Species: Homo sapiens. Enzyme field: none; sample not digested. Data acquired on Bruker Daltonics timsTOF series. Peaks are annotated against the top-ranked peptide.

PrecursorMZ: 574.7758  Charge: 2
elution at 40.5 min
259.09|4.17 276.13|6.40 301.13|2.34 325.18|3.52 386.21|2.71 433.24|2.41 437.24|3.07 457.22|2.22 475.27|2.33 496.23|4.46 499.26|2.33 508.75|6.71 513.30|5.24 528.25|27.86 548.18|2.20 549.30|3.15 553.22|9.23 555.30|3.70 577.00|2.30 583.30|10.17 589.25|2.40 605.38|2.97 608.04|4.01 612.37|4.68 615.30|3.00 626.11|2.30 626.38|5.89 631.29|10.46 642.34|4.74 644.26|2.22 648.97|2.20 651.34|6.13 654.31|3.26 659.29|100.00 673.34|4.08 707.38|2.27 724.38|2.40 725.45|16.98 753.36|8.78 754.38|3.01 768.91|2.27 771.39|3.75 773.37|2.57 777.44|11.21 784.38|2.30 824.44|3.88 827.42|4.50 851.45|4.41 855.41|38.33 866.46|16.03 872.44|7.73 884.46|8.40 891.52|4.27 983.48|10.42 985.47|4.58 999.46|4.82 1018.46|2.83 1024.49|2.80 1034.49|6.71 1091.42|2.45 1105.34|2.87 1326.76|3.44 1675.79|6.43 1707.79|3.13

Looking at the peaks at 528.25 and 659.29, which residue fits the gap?
The two peaks differ by 131.04; this matches methionine (M), residue mass 131.04.

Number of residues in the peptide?
9 amino acid residues.

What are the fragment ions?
[(276.13, "y2-H2O"), (301.13, "b2"), (325.18, "internal-PVQ"), (386.21, "a3"), (528.25, "b4"), (631.29, "a5"), (659.29, "b5"), (827.42, "a7"), (855.41, "b7")]

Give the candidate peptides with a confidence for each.
HYINMPVQF
Probability correct: 0.99

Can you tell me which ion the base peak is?
The peak at m/z 659.29 is b5: the first 5 residues (HYINM), charge 1+.